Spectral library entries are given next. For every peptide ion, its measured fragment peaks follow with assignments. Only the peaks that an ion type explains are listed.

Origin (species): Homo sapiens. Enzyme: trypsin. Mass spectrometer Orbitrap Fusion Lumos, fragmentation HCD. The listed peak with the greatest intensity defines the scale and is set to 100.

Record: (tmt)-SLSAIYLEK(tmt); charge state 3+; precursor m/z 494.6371
136.075 = 69 <imm(Y)>;
215.139 = 3 <int LE-28>;
230.170 = 14 <whole tag>;
243.133 = 2 <int LE>;
244.157 = 3 <y2-18^2>;
249.160 = 13 <int IY-28>;
277.155 = 3 <int IY>;
309.705 = 1 <y3^2>;
317.203 = 5 <b1>;
376.276 = 46 <y1>;
402.292 = 1 <a2>;
430.286 = 7 <b2>;
487.308 = 11 <y2-18>;
489.323 = 2 <a3>;
499.308 = 10 <b3-18>;
505.318 = 85 <y2>;
517.318 = 32 <b3>;
560.360 = 15 <a4>;
570.345 = 13 <b4-18>;
588.355 = 100 <b4>;
600.391 = 2 <y3-18>;
618.402 = 44 <y3>;
673.445 = 11 <a5>;
701.439 = 76 <b5>;
781.465 = 19 <y4>;
836.508 = 4 <a6>;
864.502 = 20 <b6>
Estimated probability: 0.99

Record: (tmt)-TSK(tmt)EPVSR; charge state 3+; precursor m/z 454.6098
158.093 = 16 <y1-17>;
175.119 = 67 <y1>;
230.170 = 76 <whole tag>;
245.124 = 13 <y2-17>;
262.151 = 6 <y2>;
331.218 = 7 <b1>;
388.258 = 28 <b3^2>;
441.245 = 7 <y4-17>;
448.606 = 23 <precursor-18^3>;
452.779 = 100 <b4^2>;
458.272 = 54 <y4>;
501.305 = 27 <b5^2>;
516.311 = 17 <y7^2>;
550.839 = 32 <b6^2>;
585.349 = 8 <b7-18^2>
Estimated probability: 0.99

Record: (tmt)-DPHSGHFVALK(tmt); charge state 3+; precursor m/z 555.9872
110.071 = 47 <imm(H)>;
120.080 = 10 <imm(F)>;
167.092 = 11 <int GH-28>;
195.087 = 4 <int GH>;
230.170 = 36 <whole tag>;
235.119 = 11 <int PH>;
257.139 = 6 <int HF-28>;
282.120 = 7 <int HSG>;
285.134 = 5 <int HF>;
290.157 = 6 <b3^2>;
333.674 = 5 <b4^2>;
342.157 = 4 <int GHF>;
345.197 = 100 <b1>;
353.180 = 6 <b5-18^2>;
362.184 = 6 <b5^2>;
376.276 = 49 <y1>;
421.710 = 4 <b6-18^2>;
430.714 = 68 <b6^2>;
442.249 = 5 <b2>;
489.360 = 40 <y2>;
504.249 = 30 <b7^2>;
516.233 = 8 <int PHSGH>;
549.982 = 4 <precursor-18^3>;
551.314 = 9 <a3>;
553.785 = 11 <b8^2>;
560.397 = 85 <y3>;
579.310 = 23 <b3>;
589.305 = 7 <b9^2>;
612.859 = 5 <y9^2>;
638.344 = 6 <a4>;
648.330 = 5 <b4-18>;
659.465 = 69 <y4>;
661.382 = 12 <y10^2>;
663.301 = 5 <int PHSGHF>;
666.342 = 15 <b4>;
705.351 = 9 <b5-18>;
723.363 = 32 <b5>;
806.532 = 43 <y5>;
832.426 = 5 <a6>;
860.420 = 8 <b6>
Estimated probability: 0.99

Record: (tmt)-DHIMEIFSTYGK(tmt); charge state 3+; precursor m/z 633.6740
110.071 = 6 <imm(H)>;
120.081 = 27 <imm(F)>;
136.076 = 18 <imm(Y)>;
230.170 = 48 <whole tag>;
261.090 = 8 <int ME>;
298.174 = 27 <b3^2>;
345.198 = 10 <b1>;
363.694 = 22 <b4^2>;
376.276 = 32 <y1>;
428.216 = 100 <b5^2>;
433.297 = 72 <y2>;
454.261 = 6 <a2>;
482.256 = 62 <b2>;
484.757 = 16 <b6^2>;
567.345 = 7 <a3>;
595.340 = 37 <b3>;
596.356 = 53 <y3>;
697.406 = 24 <y4>;
726.380 = 15 <b4>;
784.439 = 37 <y5>;
827.429 = 6 <a5>;
855.421 = 46 <b5>;
931.506 = 16 <y6>;
968.503 = 13 <b6>
Estimated probability: 0.99

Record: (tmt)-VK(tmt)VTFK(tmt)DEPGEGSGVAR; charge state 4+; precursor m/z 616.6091
158.092 = 7 <y1-17>;
175.119 = 32 <y1>;
229.129 = 8 <y2-17>;
230.170 = 41 <whole tag>;
329.238 = 8 <b1>;
343.751 = 10 <b2^2>;
393.288 = 9 <b3^2>;
443.808 = 8 <b4^2>;
502.660 = 100 <b7^3>;
545.675 = 64 <b8^3>;
546.298 = 20 <y6>;
612.105 = 21 <precursor-18^4>;
612.360 = 29 <precursor-17^4>;
640.046 = 25 <b11^3>;
688.062 = 11 <b13^3>;
707.072 = 40 <b14^3>;
712.399 = 20 <y16^3>;
715.878 = 8 <y12^2>;
732.365 = 15 <y8>;
740.092 = 11 <b15^3>;
753.490 = 11 <b7^2>;
763.765 = 16 <b16^3>;
789.419 = 10 <y13^2>;
818.010 = 14 <b8^2>;
829.416 = 71 <y9>;
839.930 = 13 <y14^2>;
940.452 = 7 <y10-18>;
958.458 = 39 <y10>;
1060.095 = 14 <b14^2>;
1073.486 = 10 <y11>
Estimated probability: 0.99

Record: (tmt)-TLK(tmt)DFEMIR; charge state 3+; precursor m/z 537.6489
120.081 = 12 <imm(F)>;
158.092 = 10 <y1-17>;
175.119 = 50 <y1>;
230.170 = 73 <whole tag>;
271.177 = 8 <y2-17>;
401.283 = 6 <b3^2>;
402.218 = 5 <y3-17>;
419.244 = 14 <y3>;
458.797 = 54 <b4^2>;
531.647 = 10 <precursor-18^3>;
532.332 = 16 <b5^2>;
584.322 = 9 <y7^2>;
596.852 = 100 <b6^2>;
640.864 = 15 <y8^2>;
662.371 = 53 <b7^2>;
695.354 = 38 <y5>;
718.908 = 19 <b8^2>;
810.380 = 7 <y6>
Estimated probability: 0.99